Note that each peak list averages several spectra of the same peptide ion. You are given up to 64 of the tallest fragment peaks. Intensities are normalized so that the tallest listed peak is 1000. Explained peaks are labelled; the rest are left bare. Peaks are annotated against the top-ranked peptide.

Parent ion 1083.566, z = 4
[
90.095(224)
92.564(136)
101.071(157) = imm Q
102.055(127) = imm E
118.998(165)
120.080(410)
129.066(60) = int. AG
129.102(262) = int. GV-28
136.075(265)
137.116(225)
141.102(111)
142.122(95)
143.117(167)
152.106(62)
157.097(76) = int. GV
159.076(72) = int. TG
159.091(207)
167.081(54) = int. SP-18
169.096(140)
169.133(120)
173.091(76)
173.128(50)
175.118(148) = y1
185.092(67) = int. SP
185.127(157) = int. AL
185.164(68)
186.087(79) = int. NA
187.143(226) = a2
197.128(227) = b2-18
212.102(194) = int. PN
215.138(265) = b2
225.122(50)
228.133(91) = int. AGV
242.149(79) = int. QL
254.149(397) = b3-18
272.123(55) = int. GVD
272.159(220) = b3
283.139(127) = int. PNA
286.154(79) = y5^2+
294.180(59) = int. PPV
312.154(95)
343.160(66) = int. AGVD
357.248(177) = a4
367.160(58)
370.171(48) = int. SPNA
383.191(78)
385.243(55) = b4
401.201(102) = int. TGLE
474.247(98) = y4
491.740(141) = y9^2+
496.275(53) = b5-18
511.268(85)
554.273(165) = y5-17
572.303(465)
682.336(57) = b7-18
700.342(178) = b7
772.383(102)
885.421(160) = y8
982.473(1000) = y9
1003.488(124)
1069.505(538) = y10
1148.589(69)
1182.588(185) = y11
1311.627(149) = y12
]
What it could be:
  LTGLEGEQLGIVSLREALEKAEEAGVDLVEISPNAEPPVCR: 0.90
Chemical formula: C187H312N50O65S
Cleavages seen: 12 of 40
Protein match: Translation initiation factor IF-3 (infC, P0A707)
Location: 26-66
Organism: Escherichia coli
Order not shown by the fragments: L1-T2, E5-E7, Q8-V29, N34-E36, P38-C40

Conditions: The sample comes from Escherichia coli. For these spectra the fragmentation method was HCD.